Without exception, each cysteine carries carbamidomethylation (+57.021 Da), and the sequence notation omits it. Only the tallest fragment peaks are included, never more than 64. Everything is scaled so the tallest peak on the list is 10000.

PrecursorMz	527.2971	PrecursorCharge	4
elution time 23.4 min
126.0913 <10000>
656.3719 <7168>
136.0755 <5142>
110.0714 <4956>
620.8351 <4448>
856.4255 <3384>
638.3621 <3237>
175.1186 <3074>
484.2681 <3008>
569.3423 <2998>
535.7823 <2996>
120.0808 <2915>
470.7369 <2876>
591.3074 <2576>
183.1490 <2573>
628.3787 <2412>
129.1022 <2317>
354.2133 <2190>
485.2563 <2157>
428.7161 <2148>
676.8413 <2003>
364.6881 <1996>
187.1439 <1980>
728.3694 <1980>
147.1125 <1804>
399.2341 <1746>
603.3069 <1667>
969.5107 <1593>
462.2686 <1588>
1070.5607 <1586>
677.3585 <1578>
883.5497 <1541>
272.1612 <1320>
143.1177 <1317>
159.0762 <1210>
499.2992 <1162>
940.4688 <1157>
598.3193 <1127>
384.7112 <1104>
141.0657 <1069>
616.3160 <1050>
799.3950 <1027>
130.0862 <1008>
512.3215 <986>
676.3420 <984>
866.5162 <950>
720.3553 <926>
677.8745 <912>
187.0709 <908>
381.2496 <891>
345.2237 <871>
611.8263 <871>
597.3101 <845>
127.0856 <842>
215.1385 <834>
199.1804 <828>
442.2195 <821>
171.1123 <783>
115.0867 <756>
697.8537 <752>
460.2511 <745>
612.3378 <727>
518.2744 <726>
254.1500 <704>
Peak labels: y1+ +R 175.1186, y4+ +TSV 462.2686, y5+ +E 591.3074, y6+ +H 728.3694, y6++ 364.6881, y7+ +A 799.3950, y8+ +G 856.4255, y8++ 428.7161, y9+ +L 969.5107, y9++ 485.2563, y10+ +T 1070.5607, y10++ 535.7823, y11++ +K(ac) 620.8351, y13+++ +PI 484.2681, b3+ +RIE 399.2341, b4+ +L 512.3215, b5+ +G 569.3423, b6+ +S 656.3719, b8+ +PI 866.5162, y11-H2O++ 611.8263, b2-NH3++ 127.0856, b6-H2O+ 638.3621, a6+ 628.3787, internal-LG 171.1123, internal-TL-CO 187.1439, internal-TL 215.1385, internal-K(ac)T-H2O 254.1500, internal-K(ac)T 272.1612, internal-PIK(ac) 381.2496, Imm-H 110.0714, Imm-K(ac)-NH3 126.0913, Imm-K(ac) 143.1177
Plausible peptides: {"RIELGSPIK(ac)TLGAHETSVR": 0.99}
Modifications: acetylation on K9; Elemental formula: C91H156N28O29; Precursor error: -0.0 ppm; Share of listed intensity explained: 63%; Bond coverage: 13 of 18; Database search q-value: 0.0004; Source protein: Large ribosomal subunit protein bL9 (rplI, Q9X8U5); Observed mass: 2105.159 Da; Residues whose order the peaks leave open: R1-E3, P7-I8, T16-V18

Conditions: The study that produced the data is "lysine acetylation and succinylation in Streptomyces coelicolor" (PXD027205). Sample organism: Streptomyces coelicolor. Sample conditions: strain: M145; material: mycelium cells; medium: TSB with 50 mM glucose; time: log phase, 2 days. Protease: trypsin. MS2 spectra: HCD, acquired on Q Exactive HF-X.